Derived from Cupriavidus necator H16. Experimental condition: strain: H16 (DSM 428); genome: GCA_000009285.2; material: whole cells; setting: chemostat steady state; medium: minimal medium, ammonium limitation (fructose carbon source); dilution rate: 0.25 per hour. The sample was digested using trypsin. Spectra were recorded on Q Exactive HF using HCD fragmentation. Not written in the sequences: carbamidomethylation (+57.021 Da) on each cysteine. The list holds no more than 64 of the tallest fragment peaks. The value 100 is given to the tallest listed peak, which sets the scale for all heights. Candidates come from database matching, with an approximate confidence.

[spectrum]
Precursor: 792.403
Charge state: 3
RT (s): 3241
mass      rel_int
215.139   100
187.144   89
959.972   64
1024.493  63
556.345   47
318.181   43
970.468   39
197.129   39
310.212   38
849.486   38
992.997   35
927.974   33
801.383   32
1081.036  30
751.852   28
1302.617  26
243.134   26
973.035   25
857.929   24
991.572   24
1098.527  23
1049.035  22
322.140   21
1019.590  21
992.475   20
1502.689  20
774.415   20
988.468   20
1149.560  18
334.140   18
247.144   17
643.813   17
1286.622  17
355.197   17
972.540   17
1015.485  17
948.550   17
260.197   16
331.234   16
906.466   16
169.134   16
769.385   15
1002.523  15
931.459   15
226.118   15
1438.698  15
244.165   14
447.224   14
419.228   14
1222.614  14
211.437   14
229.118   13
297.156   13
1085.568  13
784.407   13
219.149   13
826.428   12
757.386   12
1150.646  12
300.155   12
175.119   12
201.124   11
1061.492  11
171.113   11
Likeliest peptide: LTIEGFIVSEHM(+15.99)EVW(+31.99)PQALK (90%)
Calculated monoisotopic mass: 2374.1879 Da | Intensity explained: 61% | Bond coverage: 13 of 19 | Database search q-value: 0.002 | Protein match: NADP-dependent oxidoreductase (H16_A1533, Q0KBF6) | Location: 272-291 | Residues whose order the peaks leave open: L1-T2, I7-V8, S9-E10, E13-V14, P16-Q17, L19-K20
Identified fragments:
187.144,a2
197.129,b2-H2O
201.124,internal EV-CO
215.139,b2
226.118,internal PQ
229.118,internal EV
243.134,internal IE
260.197,y2
297.156,internal PQA
300.155,internal IEG
310.212,b3-H2O
318.181,internal GFI
331.234,y3
334.140,internal EGF
447.224,internal IEGF
556.345,y5
643.813,y10++
757.386,y6-NH3
774.415,y6
857.929,y14++
927.974,y16-CH4SO++
931.459,y15++
959.972,y16++
1002.523,y8
1015.485,y17-H2O++
1024.493,y17++
1049.035,y18-CH4SO++
1081.036,y18++
1085.568,y9-CH4SO
1149.560,y9
1222.614,y10-CH4SO
1286.622,y10
1438.698,y12-CH4SO
1502.689,y12